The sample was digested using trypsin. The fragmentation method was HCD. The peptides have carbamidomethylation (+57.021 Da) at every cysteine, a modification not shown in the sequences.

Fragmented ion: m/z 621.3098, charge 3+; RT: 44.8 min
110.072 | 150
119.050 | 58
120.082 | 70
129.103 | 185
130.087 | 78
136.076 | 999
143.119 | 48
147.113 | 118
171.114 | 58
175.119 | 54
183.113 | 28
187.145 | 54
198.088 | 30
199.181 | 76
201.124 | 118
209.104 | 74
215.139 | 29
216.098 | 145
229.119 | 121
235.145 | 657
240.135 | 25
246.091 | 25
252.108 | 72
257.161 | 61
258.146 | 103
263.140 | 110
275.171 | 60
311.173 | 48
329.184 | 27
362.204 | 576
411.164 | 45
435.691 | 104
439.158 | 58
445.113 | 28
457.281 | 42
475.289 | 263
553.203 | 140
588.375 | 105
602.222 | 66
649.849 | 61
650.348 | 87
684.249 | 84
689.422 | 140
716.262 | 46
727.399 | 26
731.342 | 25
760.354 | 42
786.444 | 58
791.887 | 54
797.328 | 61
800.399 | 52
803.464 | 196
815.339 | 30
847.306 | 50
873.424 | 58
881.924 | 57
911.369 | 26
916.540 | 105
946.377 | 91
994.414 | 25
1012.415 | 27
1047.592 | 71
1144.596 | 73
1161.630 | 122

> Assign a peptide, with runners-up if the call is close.
VYDDAHNMLNTLISQK
Match confidence: secure, 99%
Close rivals: -

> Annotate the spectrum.
imm(H) at 110.072; y1-H2O at 129.103; y1-NH3 at 130.087; imm(Y) at 136.076; y1 at 147.113; int IS-H2O at 183.113; int TL-CO at 187.145; int NT-H2O at 198.088; int IS at 201.124; int AH at 209.104; int TL at 215.139; int NT at 216.098; a2 at 235.145; int NM at 246.091; int HN at 252.108; y2-H2O at 257.161; y2-NH3 at 258.146; b2 at 263.140; y2 at 275.171; int LNT-H2O at 311.173; int LNT at 329.184; y3 at 362.204; int DDAH at 439.158; y4-H2O at 457.281; y4 at 475.289; y5 at 588.375; y11^2 at 649.849; y11^2+i at 650.348; y6 at 689.422; y7-NH3 at 786.444; y14-NH3^2 at 791.887; b7-H2O at 797.328; y14^2 at 800.399; y7 at 803.464; b7 at 815.339; y15-NH3^2 at 873.424; y15^2 at 881.924; y8 at 916.540; b8 at 946.377; y9 at 1047.592; y10-NH3 at 1144.596; y10 at 1161.630